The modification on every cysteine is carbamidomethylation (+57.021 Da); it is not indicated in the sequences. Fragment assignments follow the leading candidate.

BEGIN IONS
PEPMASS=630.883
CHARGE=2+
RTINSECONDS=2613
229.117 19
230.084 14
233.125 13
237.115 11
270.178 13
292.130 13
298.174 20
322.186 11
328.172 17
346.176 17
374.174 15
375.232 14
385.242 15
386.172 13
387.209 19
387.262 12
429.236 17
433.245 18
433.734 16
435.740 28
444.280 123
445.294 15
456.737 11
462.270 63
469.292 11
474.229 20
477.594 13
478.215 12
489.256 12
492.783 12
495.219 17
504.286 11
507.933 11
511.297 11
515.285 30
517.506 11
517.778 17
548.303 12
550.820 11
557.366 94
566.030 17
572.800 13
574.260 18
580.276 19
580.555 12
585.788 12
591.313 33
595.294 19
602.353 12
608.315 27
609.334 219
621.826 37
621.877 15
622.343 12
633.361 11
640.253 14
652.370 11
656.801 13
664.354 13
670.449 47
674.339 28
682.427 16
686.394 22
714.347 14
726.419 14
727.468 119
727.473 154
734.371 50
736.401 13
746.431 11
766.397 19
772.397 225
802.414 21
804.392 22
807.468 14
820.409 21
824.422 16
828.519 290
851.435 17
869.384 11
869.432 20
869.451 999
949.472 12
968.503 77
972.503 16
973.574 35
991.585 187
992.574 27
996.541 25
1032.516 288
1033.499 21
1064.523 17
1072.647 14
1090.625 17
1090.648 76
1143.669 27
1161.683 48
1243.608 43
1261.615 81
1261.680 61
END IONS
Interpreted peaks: b3+ 270.178 | PVT internal 298.174 | TGIL internal 385.242 | b4+ 433.245 | y4+ 444.280 | y5+ 557.366 | b6+ 591.313 | p-H2O++ 621.877 | y6+ 670.449 | b7-H2O+ 686.394 | y7+ 727.473 | y8+ 828.519 | y9-H2O+ 973.574 | y9+ 991.585 | y10-H2O+ 1072.647 | y10+ 1090.648 | y11-H2O+ 1143.669 | y11+ 1161.683
Call: VAVYTGILPVTK
Certainty: confident
Modifications: none | Bond coverage: 8 of 11 | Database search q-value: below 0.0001 | Stretches of unproven order: P9-K12
Likely also present: EVYPYFSLSR [z=2] - b2+ 229.117 | y3+ 375.232 | y4+ 462.270 | y5+ 609.334 | y6+ 772.397 | y7+ 869.451 | y8+ 1032.516

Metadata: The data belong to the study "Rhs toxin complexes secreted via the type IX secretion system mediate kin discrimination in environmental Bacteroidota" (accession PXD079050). The sample under study is from Chryseobacterium nematophagum. Experimental condition: material: culture supernatant (secreted proteins); genotype: wild type; time: overnight culture; extract: TCA precipitation. The enzyme used for digestion was trypsin. For these measurements the instrument was timsTOF HT.